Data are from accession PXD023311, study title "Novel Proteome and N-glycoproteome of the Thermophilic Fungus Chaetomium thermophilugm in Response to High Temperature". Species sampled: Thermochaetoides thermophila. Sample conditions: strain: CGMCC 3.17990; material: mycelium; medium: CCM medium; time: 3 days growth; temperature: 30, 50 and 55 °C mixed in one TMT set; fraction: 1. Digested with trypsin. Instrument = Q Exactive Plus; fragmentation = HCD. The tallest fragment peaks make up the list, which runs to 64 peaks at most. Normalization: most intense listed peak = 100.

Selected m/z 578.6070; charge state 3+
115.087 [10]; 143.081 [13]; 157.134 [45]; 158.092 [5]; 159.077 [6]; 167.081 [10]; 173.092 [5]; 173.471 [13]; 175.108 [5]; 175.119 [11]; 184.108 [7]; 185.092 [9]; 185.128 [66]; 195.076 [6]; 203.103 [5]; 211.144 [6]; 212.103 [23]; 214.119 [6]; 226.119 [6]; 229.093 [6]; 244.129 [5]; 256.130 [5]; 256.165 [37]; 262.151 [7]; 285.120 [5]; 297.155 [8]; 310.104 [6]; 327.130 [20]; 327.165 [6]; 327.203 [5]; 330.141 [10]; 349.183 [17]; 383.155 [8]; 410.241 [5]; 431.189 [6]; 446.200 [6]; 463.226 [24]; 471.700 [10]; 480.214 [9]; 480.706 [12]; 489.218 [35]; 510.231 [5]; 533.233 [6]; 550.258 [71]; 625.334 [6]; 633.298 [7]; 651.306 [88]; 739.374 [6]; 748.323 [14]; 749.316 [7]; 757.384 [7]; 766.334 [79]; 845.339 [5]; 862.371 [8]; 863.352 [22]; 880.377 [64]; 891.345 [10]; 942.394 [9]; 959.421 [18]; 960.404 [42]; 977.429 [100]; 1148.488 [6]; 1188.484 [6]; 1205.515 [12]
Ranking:
1) IAAATTGGNPNDTSNSSR (confidence 99%)
Monoisotopic mass: 1732.7976 Da
Precursor error: +0.9 ppm
Explained intensity: 89%
Bond coverage: 14 of 17
From protein: 3-hydroxybutyryl-CoA dehydrogenase-like protein (CTHT_0029120, G0S824)
Location: 153-170
Protein's organism: Chaetomium thermophilum
Neutral mass: 1732.799 Da
Fragment assignments: {"y1": 175.119, "y2": 262.151, "y3": 349.183, "y4": 463.226, "y5": 550.258, "y6": 651.306, "y7": 766.334, "y8": 880.377, "y9": 977.429, "y9^2+": 489.218, "y11": 1148.488, "y12": 1205.515, "b2": 185.128, "b3": 256.165, "b4": 327.203, "b9": 757.384, "y1-NH3": 158.092, "y4-NH3": 446.200, "y5-NH3": 533.233, "y6-H2O": 633.298, "y7-H2O": 748.323, "y8-H2O": 862.371, "y8-NH3": 863.352, "y9-H2O": 959.421, "y9-NH3": 960.404, "y9-H2O^2+": 480.214, "y9-NH3^2+": 480.706, "y12-NH3": 1188.484, "b5-H2O": 410.241, "b8-H2O": 625.334, "b9-H2O": 739.374, "a2": 157.134, "int(AA-CO)": 115.087, "int(AA)": 143.081, "int(TG)": 159.077, "int(AT)": 173.092, "int(TT-CO)": 175.108, "int(NP-CO)": 184.108, "int(TT-H2O)": 185.092, "int(TT)": 203.103, "int(NP)": 212.103, "int(AAA)": 214.119, "int(AAT-H2O)": 226.119, "int(GGN)": 229.093, "int(AAT)": 244.129, "int(PND)": 327.130, "int(TGGN)": 330.141}